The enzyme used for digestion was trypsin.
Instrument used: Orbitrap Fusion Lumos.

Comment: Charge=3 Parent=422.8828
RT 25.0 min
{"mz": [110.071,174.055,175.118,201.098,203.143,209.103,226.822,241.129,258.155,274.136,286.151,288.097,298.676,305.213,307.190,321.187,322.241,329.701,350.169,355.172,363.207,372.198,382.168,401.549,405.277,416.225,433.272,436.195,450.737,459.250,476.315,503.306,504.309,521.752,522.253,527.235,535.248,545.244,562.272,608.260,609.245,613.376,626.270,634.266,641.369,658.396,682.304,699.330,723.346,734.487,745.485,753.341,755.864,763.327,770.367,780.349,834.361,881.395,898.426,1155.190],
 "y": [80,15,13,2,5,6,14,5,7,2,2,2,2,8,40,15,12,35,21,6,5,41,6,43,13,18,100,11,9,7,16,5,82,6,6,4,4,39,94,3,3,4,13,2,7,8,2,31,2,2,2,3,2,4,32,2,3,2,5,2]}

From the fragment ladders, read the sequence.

The precursor m/z of 422.8828 at charge 3+ translates to a neutral mass of 1265.627 Da.

y ladder, starting at 19.018 for water plus a proton, read from the C-terminus:
y1 175.118: +156.100 = R
y3 436.195: +261.077 = a gap, perhaps C(+57.02) + T, or M(+15.99) + N
y4 626.270: +190.075 = W(+3.99)
y5 763.327: +137.057 = H
y6 834.361: +71.034 = A
MH+ exceeds the last y ion by 432.27, corresponding to Q with the terminal +304.21

For the b series, read from the N-terminus and start from a proton (1.007):
b1 433.272: +432.265 = Q with the terminal +304.21
b2 504.309: +71.037 = A
b3 641.369: +137.060 = H

These singly charged ions give only part of the sequence: (+304.21)-QAHW(+3.99)[261.077]R.

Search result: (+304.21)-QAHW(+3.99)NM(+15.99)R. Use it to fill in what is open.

261.077 Da is NM(+15.99), whose residues add up to 261.078.
Whole peptide: calculated 1265.626 Da, measured 1265.627.

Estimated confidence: 0.90
What each peak is: 433.27 b1, 562.27 y4-CH4SO, 504.31 b2, 110.07 immonium H, 401.55 precursor-CH4SO³⁺, 372.20 y3-CH4SO, 770.37 y6-CH4SO, 699.33 y5-CH4SO, 350.17 y5-CH4SO²⁺, 416.23 b4²⁺, 476.32 a2, 321.19 b3²⁺, 626.27 y4, 405.28 a1, 175.12 y1, 436.20 y3, 305.21 whole tag, 258.16 y2-CH4SO, 641.37 b3, 382.17 y5²⁺, 209.10 internal-AH, 763.33 y5, 613.38 a3, 834.36 y6, 609.25 y4-NH3, 608.26 y4-H2O